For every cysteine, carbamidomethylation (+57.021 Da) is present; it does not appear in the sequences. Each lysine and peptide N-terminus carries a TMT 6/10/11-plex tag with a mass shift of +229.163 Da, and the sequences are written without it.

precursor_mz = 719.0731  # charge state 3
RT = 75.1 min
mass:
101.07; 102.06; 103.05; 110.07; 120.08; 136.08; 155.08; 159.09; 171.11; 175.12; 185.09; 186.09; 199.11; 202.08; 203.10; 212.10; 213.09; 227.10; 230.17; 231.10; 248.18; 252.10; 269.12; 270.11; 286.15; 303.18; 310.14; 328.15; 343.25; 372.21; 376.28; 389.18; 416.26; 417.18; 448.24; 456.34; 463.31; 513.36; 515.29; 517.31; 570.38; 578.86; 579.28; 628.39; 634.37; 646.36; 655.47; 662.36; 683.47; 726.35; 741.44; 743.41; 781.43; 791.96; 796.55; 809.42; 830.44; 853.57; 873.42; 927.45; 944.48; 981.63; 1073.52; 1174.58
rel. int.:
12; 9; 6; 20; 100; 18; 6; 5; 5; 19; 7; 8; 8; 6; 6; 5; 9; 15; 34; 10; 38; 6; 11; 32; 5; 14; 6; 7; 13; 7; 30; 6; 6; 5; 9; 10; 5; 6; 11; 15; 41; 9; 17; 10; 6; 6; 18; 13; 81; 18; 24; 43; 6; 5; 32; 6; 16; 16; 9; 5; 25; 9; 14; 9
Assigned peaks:
175.12,y1 +R
303.18,y2 +Q
416.26,y3 +I
517.31,y4 +T
646.36,y5 +E
743.41,y6 +P
372.21,y6++
830.44,y7 +S
944.48,y8 +N
1073.52,y9 +E
1174.58,y10 +T
343.25,b1 +L
456.34,b2 +L
513.36,b3 +G
570.38,b4 +G
683.47,b5 +L
796.55,b6 +L
853.57,b7 +G
981.63,b8 +Q
286.15,y2-NH3
927.45,y8-NH3
655.47,a5
171.11,LG internal
185.09,SP internal
186.09,GQ internal
199.11,PE-CO internal
202.08,NS internal
203.10,TE-CO internal
213.09,TE-H2O internal
227.10,PE internal
231.10,TE internal
310.14,PET-H2O internal
328.15,PET internal
101.07,immonium Q
102.06,immonium E
230.17,cleaved tag
Match: LLGGLLGQTENSPETIQR
Est. probability: 0.99
Calculated mass: 2154.1847 Da; Mass error: +5.9 ppm; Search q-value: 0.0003; Stretches of unproven order: none

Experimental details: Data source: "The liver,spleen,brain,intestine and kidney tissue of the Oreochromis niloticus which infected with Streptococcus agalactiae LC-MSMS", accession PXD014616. Taxonomy: Oreochromis niloticus niloticus. Experimental condition: fraction: 5. The proteins had been digested by trypsin. For these measurements the instrument was Q Exactive and fragmentation was done by HCD.